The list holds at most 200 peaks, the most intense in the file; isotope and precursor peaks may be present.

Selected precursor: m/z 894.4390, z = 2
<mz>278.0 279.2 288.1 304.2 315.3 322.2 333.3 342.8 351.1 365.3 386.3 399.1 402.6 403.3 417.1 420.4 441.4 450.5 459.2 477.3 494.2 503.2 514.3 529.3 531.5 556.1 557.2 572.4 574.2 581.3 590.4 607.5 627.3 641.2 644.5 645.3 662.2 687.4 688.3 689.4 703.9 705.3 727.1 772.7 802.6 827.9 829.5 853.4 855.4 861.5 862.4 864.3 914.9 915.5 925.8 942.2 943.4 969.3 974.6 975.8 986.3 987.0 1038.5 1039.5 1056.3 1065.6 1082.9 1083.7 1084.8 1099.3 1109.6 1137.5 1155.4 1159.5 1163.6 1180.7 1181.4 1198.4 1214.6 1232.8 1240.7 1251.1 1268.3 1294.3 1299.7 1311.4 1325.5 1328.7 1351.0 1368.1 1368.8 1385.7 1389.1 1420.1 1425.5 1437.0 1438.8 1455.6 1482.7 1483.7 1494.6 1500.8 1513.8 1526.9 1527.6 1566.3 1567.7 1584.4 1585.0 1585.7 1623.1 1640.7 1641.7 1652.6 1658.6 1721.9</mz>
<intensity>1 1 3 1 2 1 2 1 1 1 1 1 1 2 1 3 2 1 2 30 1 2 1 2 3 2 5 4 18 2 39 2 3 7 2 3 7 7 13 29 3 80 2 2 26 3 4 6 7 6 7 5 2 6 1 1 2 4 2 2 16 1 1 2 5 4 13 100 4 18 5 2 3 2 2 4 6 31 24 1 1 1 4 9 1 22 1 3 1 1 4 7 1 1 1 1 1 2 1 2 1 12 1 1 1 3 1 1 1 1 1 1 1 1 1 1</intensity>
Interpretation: [Delta:H(2)C(2)]-NM[Oxidation]DGNMPLALVIGSEGK
Probability correct: 90%
PTMs: an acetaldehyde adduct on the N-terminus and oxidation on M2; Calculated monoisotopic mass: 1786.8594 Da; Mass error: +2.3 ppm; Explained intensity: 73%; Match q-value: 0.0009; Protein: Putative TrmH family tRNA/rRNA methyltransferase YacO (yacO, Q06753); Location: 186-202; Species: Bacillus subtilis; Neutral mass: 1786.863 Da; Residues the ladder does not order: N1-M2, P7-L8, S14-K17
Annotated peaks: 288.1 = b(2) | 420.4 = y(4) | 459.2 = y(5)-H2O | 477.3 = y(5) | 557.2 = b(5)-NH3 | 572.4 = y(6)-H2O | 574.2 = b(5) | 590.4 = y(6) | 688.3 = b(6)-NH3 | 689.4 = y(7) | 705.3 = b(6) | 802.6 = y(8) | 855.4 = y(9)-H2O | 915.5 = b(8) | 969.3 = b(9)-NH3 | 986.3 = b(9) | 1065.6 = y(11)-H2O | 1083.7 = y(11) | 1084.8 = y(11) 13C | 1099.3 = b(10) | 1180.7 = b(11)-H2O | 1198.4 = b(11) | 1214.6 = y(12) | 1311.4 = b(12) | 1328.7 = y(13) | 1385.7 = y(14) | 1500.8 = y(15)

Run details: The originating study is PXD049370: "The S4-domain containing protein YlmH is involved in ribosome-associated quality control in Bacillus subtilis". The sample was obtained from Bacillus subtilis subsp. subtilis str. 168. The proteins had been digested by trypsin. Data acquired on Q Exactive Plus. Fragment m/z values are accurate only to about 0.5.